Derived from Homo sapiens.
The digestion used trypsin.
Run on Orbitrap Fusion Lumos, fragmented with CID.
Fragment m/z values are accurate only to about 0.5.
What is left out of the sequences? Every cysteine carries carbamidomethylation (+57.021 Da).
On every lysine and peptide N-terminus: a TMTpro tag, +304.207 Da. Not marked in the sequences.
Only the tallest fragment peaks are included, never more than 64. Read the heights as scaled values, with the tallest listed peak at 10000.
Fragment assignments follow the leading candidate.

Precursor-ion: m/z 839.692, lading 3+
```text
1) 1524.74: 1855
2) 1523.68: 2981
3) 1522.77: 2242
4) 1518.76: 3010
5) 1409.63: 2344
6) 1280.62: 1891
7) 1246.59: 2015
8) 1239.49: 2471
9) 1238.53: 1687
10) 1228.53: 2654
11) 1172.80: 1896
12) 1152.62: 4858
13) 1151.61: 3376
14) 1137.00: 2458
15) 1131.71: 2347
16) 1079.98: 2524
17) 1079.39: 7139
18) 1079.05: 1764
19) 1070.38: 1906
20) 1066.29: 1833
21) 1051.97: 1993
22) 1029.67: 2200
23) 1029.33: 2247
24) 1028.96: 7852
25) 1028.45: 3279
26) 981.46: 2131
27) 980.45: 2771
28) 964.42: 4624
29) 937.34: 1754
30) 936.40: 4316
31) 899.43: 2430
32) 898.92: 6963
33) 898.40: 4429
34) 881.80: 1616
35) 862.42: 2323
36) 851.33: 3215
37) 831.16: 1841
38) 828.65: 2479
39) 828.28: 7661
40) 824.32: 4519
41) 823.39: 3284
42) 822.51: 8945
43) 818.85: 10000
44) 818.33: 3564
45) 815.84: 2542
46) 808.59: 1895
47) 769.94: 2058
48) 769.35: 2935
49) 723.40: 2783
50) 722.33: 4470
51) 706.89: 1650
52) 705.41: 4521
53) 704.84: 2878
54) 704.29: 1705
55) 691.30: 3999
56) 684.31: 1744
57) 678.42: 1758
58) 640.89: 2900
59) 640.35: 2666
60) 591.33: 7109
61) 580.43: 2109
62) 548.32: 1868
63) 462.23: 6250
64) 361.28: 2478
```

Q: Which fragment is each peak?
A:
  361.28 y(3)
  462.23 y(4)
  591.33 y(5)
  722.33 y(6)
  851.33 y(7)
  980.45 y(8)
  1238.53 y(10)
  691.30 b(3)
  822.51 b(4)
  936.40 b(5)
  1151.61 b(7)
  704.84 b(9)++
  769.35 b(10)++
  898.40 b(12)++
  1028.45 b(14)++
  1079.39 b(15)++
  704.29 y(6)-H2O
  823.39 b(4) M+1
  937.34 b(5) M+1
  981.46 y(8) M+1

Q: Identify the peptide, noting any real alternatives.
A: QEEMNSQQEEEEMETDAR
Probability: 0.99